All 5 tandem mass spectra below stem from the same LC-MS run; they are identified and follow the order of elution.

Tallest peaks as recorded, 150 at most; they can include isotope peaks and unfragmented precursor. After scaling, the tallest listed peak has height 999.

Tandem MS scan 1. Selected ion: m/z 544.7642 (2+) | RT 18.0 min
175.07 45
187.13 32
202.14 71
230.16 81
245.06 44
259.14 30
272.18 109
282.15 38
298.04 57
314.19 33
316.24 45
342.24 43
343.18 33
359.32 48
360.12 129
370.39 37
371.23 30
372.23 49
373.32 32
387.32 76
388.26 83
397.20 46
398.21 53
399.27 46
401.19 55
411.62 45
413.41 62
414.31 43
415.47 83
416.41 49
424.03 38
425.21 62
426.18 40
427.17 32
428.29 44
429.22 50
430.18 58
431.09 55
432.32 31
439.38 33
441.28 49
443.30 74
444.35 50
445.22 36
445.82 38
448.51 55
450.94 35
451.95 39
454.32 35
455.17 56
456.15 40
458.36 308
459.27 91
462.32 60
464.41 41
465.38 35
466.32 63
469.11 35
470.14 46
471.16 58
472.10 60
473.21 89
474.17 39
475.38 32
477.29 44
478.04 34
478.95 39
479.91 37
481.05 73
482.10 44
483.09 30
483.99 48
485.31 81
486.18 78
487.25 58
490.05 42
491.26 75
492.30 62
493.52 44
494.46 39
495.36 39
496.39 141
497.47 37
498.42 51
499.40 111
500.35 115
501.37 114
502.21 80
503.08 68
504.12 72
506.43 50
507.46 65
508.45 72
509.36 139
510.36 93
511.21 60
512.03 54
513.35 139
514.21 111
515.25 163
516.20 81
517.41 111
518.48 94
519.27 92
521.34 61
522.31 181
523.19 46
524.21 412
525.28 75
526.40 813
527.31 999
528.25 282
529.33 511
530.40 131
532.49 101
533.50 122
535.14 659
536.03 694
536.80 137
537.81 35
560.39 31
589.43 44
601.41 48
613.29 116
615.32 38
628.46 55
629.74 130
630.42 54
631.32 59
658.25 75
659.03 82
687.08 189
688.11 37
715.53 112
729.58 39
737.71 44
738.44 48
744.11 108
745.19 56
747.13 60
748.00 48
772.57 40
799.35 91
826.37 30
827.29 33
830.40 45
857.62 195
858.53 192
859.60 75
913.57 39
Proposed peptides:
#1 EETTVAGEPR (almost certain)
Intensity explained: 17%
Peak identities: y1 175.07; b2 259.14; y2 272.18; b3 360.12; y3 401.19; y4 458.36; y4 iso1 459.27; y5 529.33; y5 iso1 530.40; p-H2O^2 536.03; b5 560.39; b6-H2O 613.29; b6 631.32; b8-H2O 799.35

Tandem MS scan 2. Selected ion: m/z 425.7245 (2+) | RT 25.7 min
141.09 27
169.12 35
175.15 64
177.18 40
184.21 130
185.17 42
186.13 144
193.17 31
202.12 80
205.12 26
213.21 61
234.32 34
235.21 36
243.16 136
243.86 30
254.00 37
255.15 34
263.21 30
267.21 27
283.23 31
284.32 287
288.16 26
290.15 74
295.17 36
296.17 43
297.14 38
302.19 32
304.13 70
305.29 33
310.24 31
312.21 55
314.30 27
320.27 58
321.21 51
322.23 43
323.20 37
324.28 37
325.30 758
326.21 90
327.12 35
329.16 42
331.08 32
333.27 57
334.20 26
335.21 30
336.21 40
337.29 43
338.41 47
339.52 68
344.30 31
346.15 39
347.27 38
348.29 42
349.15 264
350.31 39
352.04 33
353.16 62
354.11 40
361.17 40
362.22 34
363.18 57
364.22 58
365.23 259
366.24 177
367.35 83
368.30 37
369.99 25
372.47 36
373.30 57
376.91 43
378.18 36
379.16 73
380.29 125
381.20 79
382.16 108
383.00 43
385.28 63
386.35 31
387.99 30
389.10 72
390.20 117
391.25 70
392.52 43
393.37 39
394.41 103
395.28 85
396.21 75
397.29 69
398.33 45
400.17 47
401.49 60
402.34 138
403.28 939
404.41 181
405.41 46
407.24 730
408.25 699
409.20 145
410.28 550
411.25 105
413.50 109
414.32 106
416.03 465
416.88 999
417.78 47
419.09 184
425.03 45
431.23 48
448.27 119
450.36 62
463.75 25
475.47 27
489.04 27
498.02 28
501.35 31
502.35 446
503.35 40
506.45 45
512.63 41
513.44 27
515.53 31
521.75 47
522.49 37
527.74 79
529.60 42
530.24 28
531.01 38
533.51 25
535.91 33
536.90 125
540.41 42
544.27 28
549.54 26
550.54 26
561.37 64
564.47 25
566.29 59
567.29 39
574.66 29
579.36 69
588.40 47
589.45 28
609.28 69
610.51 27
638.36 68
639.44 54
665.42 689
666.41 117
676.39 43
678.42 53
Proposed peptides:
#1 ANYVIDR (almost certain)
Intensity explained: 30%
Peak identities: b2-NH3 169.12; y1 175.15; b2 186.13; y2 290.15; b3 349.15; b3 iso1 350.31; y6^2 390.20; y3 403.28; y3 iso1 404.41; p-H2O^2 416.88; b4 448.27; y4 502.35; y4 iso1 503.35; b5 561.37; y5 665.42; y5 iso1 666.41; b6 676.39

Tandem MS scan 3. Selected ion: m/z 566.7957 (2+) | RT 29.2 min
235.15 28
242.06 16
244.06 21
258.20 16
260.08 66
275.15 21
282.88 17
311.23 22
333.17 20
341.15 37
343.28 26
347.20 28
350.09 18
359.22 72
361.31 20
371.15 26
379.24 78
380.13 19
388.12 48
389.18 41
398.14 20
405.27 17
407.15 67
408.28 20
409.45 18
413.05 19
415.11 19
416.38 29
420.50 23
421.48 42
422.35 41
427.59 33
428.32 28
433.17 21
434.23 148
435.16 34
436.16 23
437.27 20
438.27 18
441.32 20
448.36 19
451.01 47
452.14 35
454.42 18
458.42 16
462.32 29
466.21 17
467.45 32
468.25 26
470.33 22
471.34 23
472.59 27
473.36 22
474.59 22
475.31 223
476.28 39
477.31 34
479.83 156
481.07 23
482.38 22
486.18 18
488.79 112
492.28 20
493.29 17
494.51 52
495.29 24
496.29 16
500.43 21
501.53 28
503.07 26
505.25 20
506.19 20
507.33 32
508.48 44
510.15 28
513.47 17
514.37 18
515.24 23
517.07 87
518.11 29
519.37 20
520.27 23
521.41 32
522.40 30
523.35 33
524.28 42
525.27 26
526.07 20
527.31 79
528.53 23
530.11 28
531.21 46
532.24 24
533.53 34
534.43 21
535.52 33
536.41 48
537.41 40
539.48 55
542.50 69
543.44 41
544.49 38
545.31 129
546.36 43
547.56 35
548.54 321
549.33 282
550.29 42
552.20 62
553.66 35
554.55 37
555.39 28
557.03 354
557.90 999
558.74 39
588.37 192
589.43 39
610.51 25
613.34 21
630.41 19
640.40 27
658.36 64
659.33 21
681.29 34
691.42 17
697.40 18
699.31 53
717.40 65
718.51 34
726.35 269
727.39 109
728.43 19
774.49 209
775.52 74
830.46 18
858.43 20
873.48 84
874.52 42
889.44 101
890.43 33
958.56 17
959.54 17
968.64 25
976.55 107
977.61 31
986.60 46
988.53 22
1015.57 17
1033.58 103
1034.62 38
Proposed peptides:
#1 VGSDGEISLQK (almost certain)
Intensity explained: 35%
Peak identities: y2 275.15; b4 359.22; y4 475.31; y4 iso1 476.28; y9-H2O^2 479.83; y9^2 488.79; b6 545.31; b6 iso1 546.36; p-H2O^2 557.90; y5 588.37; y5 iso1 589.43; b7 658.36; b7 iso1 659.33; y7 774.49; y7 iso1 775.52; y8 889.44; y8 iso1 890.43; y9 976.55; y9 iso1 977.61; b10 986.60; y10 1033.58; y10 iso1 1034.62

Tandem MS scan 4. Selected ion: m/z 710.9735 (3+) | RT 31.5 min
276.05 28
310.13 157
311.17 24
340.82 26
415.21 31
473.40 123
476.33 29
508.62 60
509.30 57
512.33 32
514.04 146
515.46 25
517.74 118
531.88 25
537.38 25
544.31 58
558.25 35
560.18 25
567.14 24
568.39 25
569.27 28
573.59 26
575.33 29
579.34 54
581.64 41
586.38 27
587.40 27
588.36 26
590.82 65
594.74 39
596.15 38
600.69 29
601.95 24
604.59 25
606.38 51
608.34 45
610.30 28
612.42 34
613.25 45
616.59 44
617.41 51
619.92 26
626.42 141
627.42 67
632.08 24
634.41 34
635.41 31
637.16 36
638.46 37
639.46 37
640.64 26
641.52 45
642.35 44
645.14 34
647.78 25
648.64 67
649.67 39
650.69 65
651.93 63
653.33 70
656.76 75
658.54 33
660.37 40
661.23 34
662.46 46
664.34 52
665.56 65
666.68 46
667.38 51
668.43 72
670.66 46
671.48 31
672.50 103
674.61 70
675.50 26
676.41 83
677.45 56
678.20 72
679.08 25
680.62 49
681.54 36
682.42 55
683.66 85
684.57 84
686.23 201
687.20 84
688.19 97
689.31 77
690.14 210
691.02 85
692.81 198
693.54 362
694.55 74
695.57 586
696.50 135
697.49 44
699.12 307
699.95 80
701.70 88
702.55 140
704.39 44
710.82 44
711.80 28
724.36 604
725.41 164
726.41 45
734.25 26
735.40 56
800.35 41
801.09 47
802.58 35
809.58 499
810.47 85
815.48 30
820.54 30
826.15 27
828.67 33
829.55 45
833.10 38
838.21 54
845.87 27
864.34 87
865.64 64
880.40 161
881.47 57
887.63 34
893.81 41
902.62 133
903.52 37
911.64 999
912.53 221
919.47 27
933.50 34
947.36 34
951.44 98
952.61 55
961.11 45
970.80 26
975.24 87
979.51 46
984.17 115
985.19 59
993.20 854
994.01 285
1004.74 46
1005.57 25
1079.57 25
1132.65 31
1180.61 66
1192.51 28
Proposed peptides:
#1 M[Oxidation]QQSDEESTQARPLGM[Oxidation]YQ (almost certain)
Intensity explained: 36%
Peak identities: b2 276.05; y2 310.13; y4 514.04; b9-H2O^2 517.74; b11^2 626.42; y12^2 699.12; y6 724.36; y6 iso1 725.41; b14^2 809.58; b7 or y15^2 864.34; y7 880.40; y7 iso1 881.47; b16^2 911.64; y8 951.44; y8 iso1 952.61; b17^2 993.20; y9 1079.57; y10 1180.61

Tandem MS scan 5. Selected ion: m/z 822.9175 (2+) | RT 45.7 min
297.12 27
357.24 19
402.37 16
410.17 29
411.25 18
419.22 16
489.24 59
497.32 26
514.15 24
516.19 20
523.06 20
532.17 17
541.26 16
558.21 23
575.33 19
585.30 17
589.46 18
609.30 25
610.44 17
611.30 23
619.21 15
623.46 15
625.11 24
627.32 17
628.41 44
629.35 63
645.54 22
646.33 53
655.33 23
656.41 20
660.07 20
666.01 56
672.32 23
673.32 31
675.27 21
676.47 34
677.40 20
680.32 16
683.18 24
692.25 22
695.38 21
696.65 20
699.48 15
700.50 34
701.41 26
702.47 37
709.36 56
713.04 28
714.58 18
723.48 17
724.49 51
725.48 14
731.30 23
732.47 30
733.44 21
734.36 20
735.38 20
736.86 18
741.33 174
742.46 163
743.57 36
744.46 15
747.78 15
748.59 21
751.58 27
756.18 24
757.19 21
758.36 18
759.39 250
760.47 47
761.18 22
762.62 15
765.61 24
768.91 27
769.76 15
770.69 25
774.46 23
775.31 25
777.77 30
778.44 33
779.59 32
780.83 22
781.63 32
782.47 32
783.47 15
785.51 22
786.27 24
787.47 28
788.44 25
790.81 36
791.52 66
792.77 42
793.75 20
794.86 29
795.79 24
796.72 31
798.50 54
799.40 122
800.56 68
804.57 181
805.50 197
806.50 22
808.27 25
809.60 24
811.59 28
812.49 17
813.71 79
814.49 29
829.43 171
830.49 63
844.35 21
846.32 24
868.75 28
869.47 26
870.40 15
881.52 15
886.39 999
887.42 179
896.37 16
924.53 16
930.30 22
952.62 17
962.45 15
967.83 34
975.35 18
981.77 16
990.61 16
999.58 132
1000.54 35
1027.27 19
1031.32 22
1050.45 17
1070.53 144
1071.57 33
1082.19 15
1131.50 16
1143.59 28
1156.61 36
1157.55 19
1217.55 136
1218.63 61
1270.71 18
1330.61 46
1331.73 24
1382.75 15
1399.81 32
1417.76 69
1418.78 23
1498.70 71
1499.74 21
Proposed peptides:
#1 NLSIM[Oxidation]AIGPGGENEVK (almost certain)
Intensity explained: 50%
Peak identities: b3-H2O 297.12; b4-H2O 410.17; y4 489.24; b5-NH3 558.21; b6-NH3 629.35; b6 646.33; y6 675.27; a7 731.30; y7 732.47; b7-H2O 741.33; b7 759.39; b7 iso1 760.47; b8-H2O 798.50; b8-NH3 799.40; b8-NH3 iso1 800.56; y8 829.43; y8 iso1 830.49; y9 886.39; y9 iso1 887.42; y10 999.58; y10 iso1 1000.54; y11 1070.53; y11 iso1 1071.57; b12 1156.61; b12 iso1 1157.55; y12 1217.55; y12 iso1 1218.63; y13 1330.61; y13 iso1 1331.73; y14 1417.76; y14 iso1 1418.78; b15 1498.70; b15 iso1 1499.74

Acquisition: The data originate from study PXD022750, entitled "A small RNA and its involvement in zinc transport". The biological material was derived from Haloferax volcanii. Cells lysed by sonication; cytosolic and membrane fractions separated by ultracentrifugation; 20 µg protein by 1D SDS-PAGE, 10 gel slices, in-gel trypsin digestion; C18 nano-LC (EASY-nLC II), 86 min gradient, LTQ Orbitrap Velos Pro, label-free. Proteins were proteolysed with trypsin. Precursors were fragmented using CID; instrument: LTQ Orbitrap Velos. MS2 resolution: low (0.5 m/z tolerance).